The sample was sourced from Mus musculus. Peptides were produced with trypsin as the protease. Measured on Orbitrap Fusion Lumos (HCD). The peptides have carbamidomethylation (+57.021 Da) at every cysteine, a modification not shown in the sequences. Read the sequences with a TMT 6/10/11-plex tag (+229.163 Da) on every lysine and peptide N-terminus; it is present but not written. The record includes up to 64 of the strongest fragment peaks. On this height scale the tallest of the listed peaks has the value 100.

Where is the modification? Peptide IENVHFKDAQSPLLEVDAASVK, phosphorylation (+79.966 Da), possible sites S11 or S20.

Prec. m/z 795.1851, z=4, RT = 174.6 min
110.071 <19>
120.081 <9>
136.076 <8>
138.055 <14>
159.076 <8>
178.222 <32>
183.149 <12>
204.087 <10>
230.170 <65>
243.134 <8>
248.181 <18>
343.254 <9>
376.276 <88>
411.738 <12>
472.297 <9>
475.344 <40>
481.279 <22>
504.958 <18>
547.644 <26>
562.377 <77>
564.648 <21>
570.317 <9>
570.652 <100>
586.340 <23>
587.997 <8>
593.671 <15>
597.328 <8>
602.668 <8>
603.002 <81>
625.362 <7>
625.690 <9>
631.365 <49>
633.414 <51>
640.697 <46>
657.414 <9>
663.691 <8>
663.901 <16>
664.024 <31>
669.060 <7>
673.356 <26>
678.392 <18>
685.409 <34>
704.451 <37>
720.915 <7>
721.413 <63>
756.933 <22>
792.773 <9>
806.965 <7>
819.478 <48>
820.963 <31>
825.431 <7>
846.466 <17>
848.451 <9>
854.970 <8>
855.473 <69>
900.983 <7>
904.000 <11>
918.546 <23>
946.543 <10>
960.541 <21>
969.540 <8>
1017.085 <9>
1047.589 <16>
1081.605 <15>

Position of the modification: S11. Written out: IENVHFKDAQS[+79.9663]PLLEVDAASVK. A fit to y3 at 562.377, y4 at 633.414 and y6 at 819.478 is obtained with S11 and not with S20.

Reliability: almost certain
Annotation:
y1 376.276
y3 562.377
b11-H3PO4 2+ 855.473
whole tag 230.170
b8 2+ 721.413
y4 633.414
y6 819.478
y2 475.344
y5 704.451
b4 685.409
b10 2+ 820.963
b13 3+ 673.356
b10 3+ 547.644
b3 586.340
y7 918.546
b8 3+ 481.279
b9 2+ 756.933
b13-H3PO4 2+ 960.541
immonium H 110.071
b9 3+ 504.958
y8 1047.589
b7 2+ 663.901
b15-H3PO4 2+ 1081.605
b5 2+ 411.738
b12-H3PO4 2+ 904.000
a4 657.414
b2 472.297
b14-H3PO4 2+ 1017.085
immonium F 120.081
b1 343.254
b6 969.540
internal LE 243.134
internal AS 159.076
b17 3+ 825.431